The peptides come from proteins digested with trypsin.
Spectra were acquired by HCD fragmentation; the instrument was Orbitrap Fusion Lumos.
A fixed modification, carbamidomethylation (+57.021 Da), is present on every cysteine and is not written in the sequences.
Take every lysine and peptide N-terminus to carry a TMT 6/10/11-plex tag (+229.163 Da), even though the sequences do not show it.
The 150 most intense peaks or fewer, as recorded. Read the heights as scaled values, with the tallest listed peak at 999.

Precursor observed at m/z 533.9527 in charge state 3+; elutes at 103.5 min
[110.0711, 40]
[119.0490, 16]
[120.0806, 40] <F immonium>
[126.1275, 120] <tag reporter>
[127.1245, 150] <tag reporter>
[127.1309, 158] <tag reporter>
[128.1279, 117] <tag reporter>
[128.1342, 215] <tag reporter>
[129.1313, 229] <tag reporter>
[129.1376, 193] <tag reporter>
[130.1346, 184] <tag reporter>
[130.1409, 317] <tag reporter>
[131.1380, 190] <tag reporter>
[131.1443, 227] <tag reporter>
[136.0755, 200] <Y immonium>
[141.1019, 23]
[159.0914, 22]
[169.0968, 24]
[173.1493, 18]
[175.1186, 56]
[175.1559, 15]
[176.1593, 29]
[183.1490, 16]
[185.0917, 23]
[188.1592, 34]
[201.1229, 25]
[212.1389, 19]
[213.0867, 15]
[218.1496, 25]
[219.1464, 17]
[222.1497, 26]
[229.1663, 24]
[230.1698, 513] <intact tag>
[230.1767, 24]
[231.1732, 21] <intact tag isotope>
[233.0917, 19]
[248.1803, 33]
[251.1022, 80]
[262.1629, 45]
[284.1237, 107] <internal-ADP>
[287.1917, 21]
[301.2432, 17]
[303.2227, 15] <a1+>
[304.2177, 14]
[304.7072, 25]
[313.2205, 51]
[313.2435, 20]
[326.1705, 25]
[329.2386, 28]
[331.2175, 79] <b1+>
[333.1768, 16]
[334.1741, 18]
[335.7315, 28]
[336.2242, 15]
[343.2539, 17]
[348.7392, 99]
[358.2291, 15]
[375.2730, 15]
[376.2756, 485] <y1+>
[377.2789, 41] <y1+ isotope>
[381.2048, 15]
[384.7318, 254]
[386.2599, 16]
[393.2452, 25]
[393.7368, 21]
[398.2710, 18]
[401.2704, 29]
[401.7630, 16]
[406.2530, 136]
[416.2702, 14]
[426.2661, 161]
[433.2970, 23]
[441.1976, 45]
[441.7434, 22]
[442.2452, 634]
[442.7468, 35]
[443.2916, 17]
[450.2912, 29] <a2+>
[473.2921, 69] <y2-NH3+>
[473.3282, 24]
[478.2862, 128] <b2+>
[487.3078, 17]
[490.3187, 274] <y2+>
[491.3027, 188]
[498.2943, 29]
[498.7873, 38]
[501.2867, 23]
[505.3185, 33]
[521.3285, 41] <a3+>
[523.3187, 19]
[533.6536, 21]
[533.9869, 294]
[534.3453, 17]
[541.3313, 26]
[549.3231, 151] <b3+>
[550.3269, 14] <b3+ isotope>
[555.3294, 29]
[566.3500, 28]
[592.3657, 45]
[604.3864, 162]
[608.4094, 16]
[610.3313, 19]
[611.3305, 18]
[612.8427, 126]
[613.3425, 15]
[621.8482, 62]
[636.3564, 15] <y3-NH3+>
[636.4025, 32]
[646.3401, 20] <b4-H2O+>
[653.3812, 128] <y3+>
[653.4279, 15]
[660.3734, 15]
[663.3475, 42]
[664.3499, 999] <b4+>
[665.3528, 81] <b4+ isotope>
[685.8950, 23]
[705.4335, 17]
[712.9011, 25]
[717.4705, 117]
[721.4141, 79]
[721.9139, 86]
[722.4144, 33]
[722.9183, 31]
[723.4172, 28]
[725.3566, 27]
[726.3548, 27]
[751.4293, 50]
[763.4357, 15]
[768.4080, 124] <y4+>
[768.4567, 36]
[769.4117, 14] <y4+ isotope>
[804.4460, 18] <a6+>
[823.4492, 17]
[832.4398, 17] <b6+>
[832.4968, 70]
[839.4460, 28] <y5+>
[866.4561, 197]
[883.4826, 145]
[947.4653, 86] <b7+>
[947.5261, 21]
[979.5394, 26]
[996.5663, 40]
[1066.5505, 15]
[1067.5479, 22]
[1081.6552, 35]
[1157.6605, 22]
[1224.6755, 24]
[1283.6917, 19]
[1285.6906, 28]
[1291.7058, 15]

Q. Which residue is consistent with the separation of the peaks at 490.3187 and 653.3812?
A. The match is tyrosine (Y): gap 163.0625, residue mass 163.0633.

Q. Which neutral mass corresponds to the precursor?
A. The neutral mass is 1598.836 Da, from (m/z − 1.00728) × 3.

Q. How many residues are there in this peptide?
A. The peptide has 10 residues.

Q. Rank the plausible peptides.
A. TFADPADYNK
Confidence: 99%